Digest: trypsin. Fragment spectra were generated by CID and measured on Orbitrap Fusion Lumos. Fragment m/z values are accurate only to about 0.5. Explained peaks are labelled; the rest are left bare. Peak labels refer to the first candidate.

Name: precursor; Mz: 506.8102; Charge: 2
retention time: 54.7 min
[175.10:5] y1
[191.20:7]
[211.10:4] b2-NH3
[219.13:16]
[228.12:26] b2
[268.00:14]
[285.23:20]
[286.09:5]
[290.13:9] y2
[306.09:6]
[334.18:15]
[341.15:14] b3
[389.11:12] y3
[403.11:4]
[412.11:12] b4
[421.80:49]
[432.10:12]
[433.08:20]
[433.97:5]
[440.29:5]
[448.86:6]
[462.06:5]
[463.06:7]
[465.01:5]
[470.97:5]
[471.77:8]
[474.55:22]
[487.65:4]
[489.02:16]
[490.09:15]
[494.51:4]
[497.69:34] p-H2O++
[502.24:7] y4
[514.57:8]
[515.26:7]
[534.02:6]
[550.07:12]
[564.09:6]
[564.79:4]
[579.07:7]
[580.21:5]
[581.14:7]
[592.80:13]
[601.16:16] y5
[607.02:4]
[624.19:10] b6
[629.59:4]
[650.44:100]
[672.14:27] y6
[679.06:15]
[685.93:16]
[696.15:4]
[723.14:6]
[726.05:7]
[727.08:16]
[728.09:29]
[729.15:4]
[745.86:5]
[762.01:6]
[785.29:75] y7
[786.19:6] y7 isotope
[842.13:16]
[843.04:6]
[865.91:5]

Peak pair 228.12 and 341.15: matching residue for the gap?
The match is leucine or isoleucine (L/I): gap 113.03, residue mass 113.08.

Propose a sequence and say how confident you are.
1) VQLAVLVDR, near certain, 99%